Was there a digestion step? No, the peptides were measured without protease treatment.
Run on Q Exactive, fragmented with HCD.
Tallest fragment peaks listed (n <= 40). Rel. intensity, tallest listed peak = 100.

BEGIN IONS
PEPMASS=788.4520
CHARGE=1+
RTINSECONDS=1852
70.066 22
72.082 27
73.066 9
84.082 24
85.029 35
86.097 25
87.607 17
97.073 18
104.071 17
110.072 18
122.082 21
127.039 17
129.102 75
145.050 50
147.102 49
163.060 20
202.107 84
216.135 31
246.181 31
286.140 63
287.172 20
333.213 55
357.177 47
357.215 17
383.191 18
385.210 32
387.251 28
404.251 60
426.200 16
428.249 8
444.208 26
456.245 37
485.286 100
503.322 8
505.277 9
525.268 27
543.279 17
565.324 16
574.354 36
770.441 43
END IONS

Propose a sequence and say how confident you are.
VDAVASKV
Posterior probability: 0.99

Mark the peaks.
286.140 = b3, 404.251 = y4, 333.213 = y3, 357.177 = internal DAVA, 770.441 = p-H2O, 456.245 = b5, 574.354 = y6, 385.210 = b4, 246.181 = y2, 525.268 = b6-H2O, 72.082 = imm. V, 84.082 = imm. K-NH3, 287.172 = internal ASK, 357.215 = a4, 543.279 = b6, 503.322 = y5, 428.249 = a5

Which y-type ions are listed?
y2, y3, y4, y5 and y6.

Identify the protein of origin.
Charged multivesicular body protein 1a (CHMP1A, Q9HD42), residues 69 to 76.